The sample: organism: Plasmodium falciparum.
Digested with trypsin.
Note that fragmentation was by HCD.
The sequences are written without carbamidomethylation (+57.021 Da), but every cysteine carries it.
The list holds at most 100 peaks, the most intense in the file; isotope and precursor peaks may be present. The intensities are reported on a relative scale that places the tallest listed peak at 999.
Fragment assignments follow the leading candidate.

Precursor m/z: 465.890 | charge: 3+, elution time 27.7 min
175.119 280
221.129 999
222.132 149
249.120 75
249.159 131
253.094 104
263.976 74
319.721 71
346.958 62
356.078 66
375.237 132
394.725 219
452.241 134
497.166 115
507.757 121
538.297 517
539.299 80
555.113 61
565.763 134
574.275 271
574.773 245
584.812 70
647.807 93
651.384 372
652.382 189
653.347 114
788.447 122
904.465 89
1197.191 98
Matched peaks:
175.119,y1
375.237,y3
538.297,y4
651.384,y5
788.447,y6
394.725,y6(2+)
452.241,y7(2+)
574.275,y9(2+)
647.807,y10(2+)
249.120,b2
507.757,y8-18(2+)
565.763,y9-17(2+)
221.129,a2
253.094,DH internal
497.166,DEDH internal
222.132,a2 13C
539.299,y4 13C
574.773,y9(2+) 13C
652.382,y5 13C
Peptide: TFDEDHLYSIR
Reliability: 0.99
Calculated mass: 1394.6466 Da
Bonds covered: 8 of 10